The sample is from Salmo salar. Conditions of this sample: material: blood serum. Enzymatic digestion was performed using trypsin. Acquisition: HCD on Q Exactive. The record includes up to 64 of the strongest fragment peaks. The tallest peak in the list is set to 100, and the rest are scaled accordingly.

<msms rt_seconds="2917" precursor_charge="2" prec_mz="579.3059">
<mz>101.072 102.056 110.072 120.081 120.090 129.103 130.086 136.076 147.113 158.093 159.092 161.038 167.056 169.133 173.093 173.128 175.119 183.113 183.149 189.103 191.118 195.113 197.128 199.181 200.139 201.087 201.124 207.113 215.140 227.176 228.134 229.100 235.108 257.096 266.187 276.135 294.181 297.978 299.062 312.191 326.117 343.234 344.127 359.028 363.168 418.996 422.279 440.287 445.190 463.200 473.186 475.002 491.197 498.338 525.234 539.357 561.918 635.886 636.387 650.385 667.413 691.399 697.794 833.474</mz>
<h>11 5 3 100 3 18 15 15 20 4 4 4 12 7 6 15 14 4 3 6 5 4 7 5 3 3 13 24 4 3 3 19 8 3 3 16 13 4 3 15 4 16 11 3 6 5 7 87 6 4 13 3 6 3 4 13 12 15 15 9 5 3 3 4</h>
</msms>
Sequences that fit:
#1 C(pyrocam)ISFQVPPVK | leaning
Precursor neutral mass: 1156.597 Da
Explained peaks: 101.072 is Imm-Q | 120.081 is Imm-F | 129.103 is y1-H2O | 130.086 is y1-NH3 | 147.113 is y1 | 169.133 is internal-VP-CO | 173.128 is internal-IS-CO | 183.113 is internal-IS-H2O | 195.113 is internal-PP | 197.128 is internal-VP | 200.139 is internal-QV-CO | 201.124 is internal-IS | 207.113 is internal-SF-CO | 228.134 is internal-QV | 229.100 is a2 | 235.108 is internal-SF | 257.096 is b2 | 276.135 is internal-FQ | 294.181 is internal-VPP | 326.117 is b3-H2O | 343.234 is y3 | 344.127 is b3 | 363.168 is internal-SFQ | 422.279 is y4-H2O | 440.287 is y4 | 463.200 is a4 | 473.186 is b4-H2O | 491.197 is b4 | 539.357 is y5 | 650.385 is y6-NH3 | 667.413 is y6